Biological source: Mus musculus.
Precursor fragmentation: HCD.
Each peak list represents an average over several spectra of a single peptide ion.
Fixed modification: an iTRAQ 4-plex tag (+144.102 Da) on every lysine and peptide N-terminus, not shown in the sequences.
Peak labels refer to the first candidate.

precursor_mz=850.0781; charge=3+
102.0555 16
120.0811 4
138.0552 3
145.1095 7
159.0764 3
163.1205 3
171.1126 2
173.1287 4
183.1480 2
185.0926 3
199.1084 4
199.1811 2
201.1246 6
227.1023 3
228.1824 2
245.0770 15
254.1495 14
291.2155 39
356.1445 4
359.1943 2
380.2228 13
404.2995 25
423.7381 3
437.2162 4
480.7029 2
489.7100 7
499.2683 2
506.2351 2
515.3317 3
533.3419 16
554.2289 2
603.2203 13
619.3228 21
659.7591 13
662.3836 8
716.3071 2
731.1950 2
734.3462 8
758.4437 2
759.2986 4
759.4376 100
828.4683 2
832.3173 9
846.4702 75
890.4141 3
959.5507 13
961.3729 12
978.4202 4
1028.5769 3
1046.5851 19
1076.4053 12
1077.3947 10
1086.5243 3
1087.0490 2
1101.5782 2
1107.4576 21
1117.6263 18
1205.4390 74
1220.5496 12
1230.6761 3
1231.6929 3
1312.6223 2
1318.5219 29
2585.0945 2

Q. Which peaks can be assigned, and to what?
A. 291.22 y_1, 404.30 y_2, 533.34 y_3, 662.38 y_4, 759.44 y_5, 380.22 y_5 2+, 846.47 y_6, 423.74 y_6 2+, 959.55 y_7, 1046.59 y_8, 1117.63 y_9, 437.22 b_2, 961.37 b_6, 1076.41 b_7, 1205.44 b_8, 1318.52 b_9, 515.33 y_3-H2O, 1028.58 y_8-H2O, 506.24 b_3-H3PO4, 619.32 b_4-H3PO4, 734.35 b_5-H3PO4, 978.42 b_7-H3PO4, 1107.46 b_8-H3PO4, 1220.55 b_9-H3PO4, 159.08 int(AS), 173.13 int(SL-CO), 185.09 int(SP), 199.11 int(PE-CO), 201.12 int(SL), 227.10 int(PE), 245.08 int(DE), 356.14 int(PEE), 359.19 int(ASLS), 102.06 E immonium, 145.11 whole tag, 1077.39 b_7 isotope

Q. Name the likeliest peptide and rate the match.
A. YES(ph)IDEDELLASLSPEELK
Certainty: 0.99
Not ruled out: none close

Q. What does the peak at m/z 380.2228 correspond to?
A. The peak at m/z 380.2228 is y_5 2+: the last 5 residues (PEELK), charge 2+.